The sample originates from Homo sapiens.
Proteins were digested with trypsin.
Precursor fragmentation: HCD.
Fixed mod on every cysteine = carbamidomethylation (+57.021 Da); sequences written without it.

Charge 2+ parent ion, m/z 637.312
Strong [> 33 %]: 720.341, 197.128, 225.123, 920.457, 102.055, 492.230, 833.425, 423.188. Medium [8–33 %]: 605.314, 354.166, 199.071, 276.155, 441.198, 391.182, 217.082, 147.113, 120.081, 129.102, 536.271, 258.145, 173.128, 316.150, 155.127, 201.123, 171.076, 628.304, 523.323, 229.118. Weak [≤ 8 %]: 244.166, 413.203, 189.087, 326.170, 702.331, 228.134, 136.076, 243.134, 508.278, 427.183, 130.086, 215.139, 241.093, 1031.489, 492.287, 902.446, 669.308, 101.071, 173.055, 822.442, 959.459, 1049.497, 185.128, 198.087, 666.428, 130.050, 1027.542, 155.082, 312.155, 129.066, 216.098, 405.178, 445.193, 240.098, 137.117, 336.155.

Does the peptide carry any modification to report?
Yes, as follows: cyclisation to pyroglutamate on the N-terminus.

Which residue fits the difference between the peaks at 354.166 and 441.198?
It works out to 87.032, which fits serine (S) (residue mass 87.032).

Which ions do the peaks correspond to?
{"y6": 720.341, "a2": 197.128, "b2": 225.123, "y8": 920.457, "imm(E)": 102.055, "y4": 492.230, "y7": 833.425, "b4-H2O": 423.188, "y5": 605.314, "b3": 354.166, "internal ES-H2O": 199.071, "y2": 276.155, "b4": 441.198, "y3": 391.182, "internal ES": 217.082, "y1": 147.113, "y1-H2O": 129.102, "b5-H2O": 536.271, "y2-H2O": 258.145, "internal SL-CO": 173.128, "internal SLD": 316.150, "internal SL": 201.123, "parent-H2O^2": 628.304, "internal LD": 229.118, "a4": 413.203, "internal ES-CO": 189.087, "a3": 326.170, "y6-H2O": 702.331, "internal LE": 243.134, "y1-NH3": 130.086, "internal LT": 215.139, "y9-H2O": 1031.489, "y8-H2O": 902.446, "b6": 669.308, "imm(Q)": 101.071, "y9": 1049.497, "internal ESLD": 445.193, "b3-H2O": 336.155}

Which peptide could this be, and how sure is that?
  [Gln->pyro-Glu]-QLESLDLTDEK (confidence 99%)

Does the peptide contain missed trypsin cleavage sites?
Missed sites: 0.

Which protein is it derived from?
Protein FAM118B (FAM118B, Q9BPY3), residues 178 to 188.